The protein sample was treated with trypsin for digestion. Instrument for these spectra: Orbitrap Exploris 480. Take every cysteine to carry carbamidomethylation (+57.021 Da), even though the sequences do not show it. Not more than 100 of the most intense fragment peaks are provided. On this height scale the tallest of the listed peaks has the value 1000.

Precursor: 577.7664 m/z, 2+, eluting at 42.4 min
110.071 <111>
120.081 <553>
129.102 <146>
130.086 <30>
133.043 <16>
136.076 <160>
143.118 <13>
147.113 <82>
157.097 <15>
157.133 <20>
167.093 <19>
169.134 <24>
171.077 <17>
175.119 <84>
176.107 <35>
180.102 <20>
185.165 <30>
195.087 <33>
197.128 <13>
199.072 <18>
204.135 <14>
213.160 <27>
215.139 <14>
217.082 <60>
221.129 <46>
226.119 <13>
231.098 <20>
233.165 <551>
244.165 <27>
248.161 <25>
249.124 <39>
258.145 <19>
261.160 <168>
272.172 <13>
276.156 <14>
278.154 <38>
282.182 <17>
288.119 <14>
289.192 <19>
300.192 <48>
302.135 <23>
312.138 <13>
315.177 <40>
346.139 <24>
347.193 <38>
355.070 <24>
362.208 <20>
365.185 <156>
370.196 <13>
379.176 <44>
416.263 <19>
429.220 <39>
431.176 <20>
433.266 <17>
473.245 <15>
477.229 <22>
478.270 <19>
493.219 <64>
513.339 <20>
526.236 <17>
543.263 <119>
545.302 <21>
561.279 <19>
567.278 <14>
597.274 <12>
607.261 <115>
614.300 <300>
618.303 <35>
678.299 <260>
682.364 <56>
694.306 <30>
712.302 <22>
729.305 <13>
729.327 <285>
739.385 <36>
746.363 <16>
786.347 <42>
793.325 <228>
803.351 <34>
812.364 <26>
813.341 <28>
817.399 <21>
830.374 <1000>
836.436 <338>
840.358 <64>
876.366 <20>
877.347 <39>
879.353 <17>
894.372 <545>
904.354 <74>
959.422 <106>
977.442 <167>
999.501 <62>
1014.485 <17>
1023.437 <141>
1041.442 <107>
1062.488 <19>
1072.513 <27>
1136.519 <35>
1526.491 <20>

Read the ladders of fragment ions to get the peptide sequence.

A precursor at m/z 577.7664 with charge 2+ means a neutral mass of 1153.518 Da.

y-ion ladder, read starting at the C-terminus, from H2O plus a proton (19.018):
y1 175.119: +156.101 = R
y3 379.176: +204.057 = perhaps G + M(+15.99) (order unknown)
y4 493.219: +114.043 = N
y5 607.261: +114.042 = N
y6 678.299: +71.038 = A
y7 793.325: +115.026 = D
y8 894.372: +101.047 = T
y9 1041.442: +147.070 = F
What remains between the final y ion and the whole peptide (MH+)? 113.08 = L/I

b ladder as read from the N-terminus, with a proton (1.007) as the base:
b2 261.160: +260.153 = perhaps F + L/I (order unknown)
b3 362.208: +101.048 = T

So far the sequence reads LFTDANN[gap 204.057]R, with masses in place of the unread parts. Any L could be I.

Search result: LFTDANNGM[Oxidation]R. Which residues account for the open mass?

- GM[Oxidation]: calculated 204.057, observed 204.057
The whole peptide comes to 1153.519 Da, against 1153.518 measured.

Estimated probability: 0.99
Fragment annotation: 175.12 -> y1 +R | 379.18 -> y3 +GM[Oxidation] | 493.22 -> y4 +N | 607.26 -> y5 +N | 678.30 -> y6 +A | 793.33 -> y7 +D | 894.37 -> y8 +T | 1041.44 -> y9 +F | 261.16 -> b2 +LF | 362.21 -> b3 +T | 315.18 -> y3-CH4SO | 429.22 -> y4-CH4SO | 543.26 -> y5-CH4SO | 614.30 -> y6-CH4SO | 729.33 -> y7-CH4SO | 830.37 -> y8-CH4SO | 876.37 -> y8-H2O | 877.35 -> y8-NH3 | 977.44 -> y9-CH4SO | 1023.44 -> y9-H2O | 233.17 -> a2 | 288.12 -> internal TDA | 120.08 -> imm. F